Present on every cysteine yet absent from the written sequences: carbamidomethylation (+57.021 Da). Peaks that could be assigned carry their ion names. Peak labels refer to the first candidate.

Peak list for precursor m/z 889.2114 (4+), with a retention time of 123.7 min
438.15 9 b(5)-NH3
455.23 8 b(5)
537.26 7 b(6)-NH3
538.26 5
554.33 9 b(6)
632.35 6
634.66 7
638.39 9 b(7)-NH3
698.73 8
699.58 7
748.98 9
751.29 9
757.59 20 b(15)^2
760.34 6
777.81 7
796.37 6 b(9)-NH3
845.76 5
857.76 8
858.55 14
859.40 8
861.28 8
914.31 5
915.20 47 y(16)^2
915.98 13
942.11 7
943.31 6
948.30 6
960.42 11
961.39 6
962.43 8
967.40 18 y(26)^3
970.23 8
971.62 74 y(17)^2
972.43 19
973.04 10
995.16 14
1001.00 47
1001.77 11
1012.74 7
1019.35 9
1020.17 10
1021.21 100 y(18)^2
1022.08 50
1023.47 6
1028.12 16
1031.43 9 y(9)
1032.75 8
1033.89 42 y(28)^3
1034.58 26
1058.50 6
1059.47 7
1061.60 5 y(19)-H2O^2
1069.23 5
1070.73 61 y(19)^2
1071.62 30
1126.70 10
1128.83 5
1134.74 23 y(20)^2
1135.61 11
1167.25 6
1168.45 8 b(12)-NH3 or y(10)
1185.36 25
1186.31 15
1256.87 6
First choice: AVGNIVTGTDEQTQVVLNCDALSHFPALLTHPK(+8.01)
Match probability: 99%
Alternatives: none close
Modifications: a heavy SILAC label on K33
Formula: C149[13C]6H249N41[15N]2O50S
Calculated monoisotopic mass: 3552.8126 Da
Share of listed intensity explained: 46%
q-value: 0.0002
Measured neutral mass: 3552.816 Da
Residues the ladder does not order: A1-I5, G8-T13, N18-H24, F25-K33

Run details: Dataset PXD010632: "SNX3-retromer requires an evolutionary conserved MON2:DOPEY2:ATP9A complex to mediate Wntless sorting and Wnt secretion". organism=Homo sapiens. Recorded for this sample: strain: RPE-1; material: cell lysate; extract: GFP nanotrap immunoprecipitation; silac channels: GFP (light), GFP-SNX3 (medium), GFP-SNX12 (heavy). The protease used was trypsin. The instrument was LTQ Orbitrap Velos, and the fragmentation method was CID. Fragment masses are of low resolution, good to about 0.5 m/z.